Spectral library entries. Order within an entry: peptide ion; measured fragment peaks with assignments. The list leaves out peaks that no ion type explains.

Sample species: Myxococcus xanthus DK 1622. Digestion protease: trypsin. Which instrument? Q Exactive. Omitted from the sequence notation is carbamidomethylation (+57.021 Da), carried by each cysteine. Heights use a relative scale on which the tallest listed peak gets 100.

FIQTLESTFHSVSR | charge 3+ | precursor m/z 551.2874
[120.081,100] "imm(F)"
[175.119,21] "y1"
[187.144,23] "internal TL-CO"
[212.103,8] "internal QT-H2O"
[215.139,13] "internal TL"
[230.113,6] "internal QT"
[233.165,60] "a2"
[243.133,5] "internal LE"
[261.160,12] "b2"
[262.149,5] "y2"
[293.158,6] "y5^2"
[361.220,5] "y3"
[448.251,18] "y4"
[460.733,10] "y8^2"
[516.249,8] "y9-H2O^2"
[525.253,6] "y9^2"
[581.796,5] "y10^2"
[585.311,17] "y5"
[632.319,5] "y11^2"
[687.344,10] "b12-NH3^2"
[687.840,12] "y12-NH3^2"
[732.377,10] "y6"
[833.425,7] "y7"
[1049.501,15] "y9"
[1162.581,8] "y10"
Probability correct: 99%